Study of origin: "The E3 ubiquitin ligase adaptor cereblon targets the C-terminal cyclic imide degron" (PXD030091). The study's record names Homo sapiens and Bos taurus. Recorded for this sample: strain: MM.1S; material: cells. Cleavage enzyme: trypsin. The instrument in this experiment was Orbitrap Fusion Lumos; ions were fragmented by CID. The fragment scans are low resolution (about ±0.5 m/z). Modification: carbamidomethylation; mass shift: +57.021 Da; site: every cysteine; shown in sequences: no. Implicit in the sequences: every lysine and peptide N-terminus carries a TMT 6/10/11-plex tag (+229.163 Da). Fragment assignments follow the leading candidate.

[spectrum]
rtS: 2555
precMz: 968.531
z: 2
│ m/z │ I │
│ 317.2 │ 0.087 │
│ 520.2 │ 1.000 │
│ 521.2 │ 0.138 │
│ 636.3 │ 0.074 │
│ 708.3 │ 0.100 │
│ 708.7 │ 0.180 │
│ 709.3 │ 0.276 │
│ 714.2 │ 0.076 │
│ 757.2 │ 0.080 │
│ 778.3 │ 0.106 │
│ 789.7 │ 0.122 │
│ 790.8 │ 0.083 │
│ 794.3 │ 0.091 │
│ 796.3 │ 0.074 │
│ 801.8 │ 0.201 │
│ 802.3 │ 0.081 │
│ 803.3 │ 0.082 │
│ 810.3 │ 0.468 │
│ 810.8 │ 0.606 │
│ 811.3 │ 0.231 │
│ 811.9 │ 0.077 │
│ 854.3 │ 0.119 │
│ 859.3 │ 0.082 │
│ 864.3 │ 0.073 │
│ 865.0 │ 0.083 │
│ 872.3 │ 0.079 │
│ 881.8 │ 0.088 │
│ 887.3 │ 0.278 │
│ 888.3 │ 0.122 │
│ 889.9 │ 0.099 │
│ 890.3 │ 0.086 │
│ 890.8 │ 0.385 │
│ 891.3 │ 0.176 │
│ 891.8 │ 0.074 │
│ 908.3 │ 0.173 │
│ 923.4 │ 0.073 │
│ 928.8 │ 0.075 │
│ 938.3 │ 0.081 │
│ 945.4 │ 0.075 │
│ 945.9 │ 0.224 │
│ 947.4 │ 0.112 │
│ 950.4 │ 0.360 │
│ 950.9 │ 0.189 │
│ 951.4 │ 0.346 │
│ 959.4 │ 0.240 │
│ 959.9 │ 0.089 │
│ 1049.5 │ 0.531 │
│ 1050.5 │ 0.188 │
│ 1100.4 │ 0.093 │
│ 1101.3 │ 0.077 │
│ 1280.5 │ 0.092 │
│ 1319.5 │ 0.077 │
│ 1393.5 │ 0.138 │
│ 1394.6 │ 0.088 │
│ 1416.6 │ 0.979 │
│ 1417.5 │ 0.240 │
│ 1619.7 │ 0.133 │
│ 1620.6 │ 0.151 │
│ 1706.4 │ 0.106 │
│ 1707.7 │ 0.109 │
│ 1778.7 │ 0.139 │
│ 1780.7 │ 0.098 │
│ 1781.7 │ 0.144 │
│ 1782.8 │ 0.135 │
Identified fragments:
* 317.2 = b1
* 520.2 = y3
* 521.2 = y3 M+1
* 708.7 = b9++
* 810.8 = y11++
* 859.3 = a6
* 887.3 = b6
* 888.3 = b6 M+1
* 959.4 = p-H2O++
* 1049.5 = y6
* 1050.5 = y6 M+1
* 1393.5 = y9
* 1394.6 = y9 M+1
* 1416.6 = b9
* 1417.5 = b9 M+1
* 1619.7 = y11
* 1620.6 = y11 M+1
Proposed peptide: SPENTEGKDGSK, probable
Modifications: only the fixed ones; Elemental formula: C73[13C]12H141N18[15N]3O29; Calculated mass: 1935.0518 Da; Cleavages seen: 4 of 11; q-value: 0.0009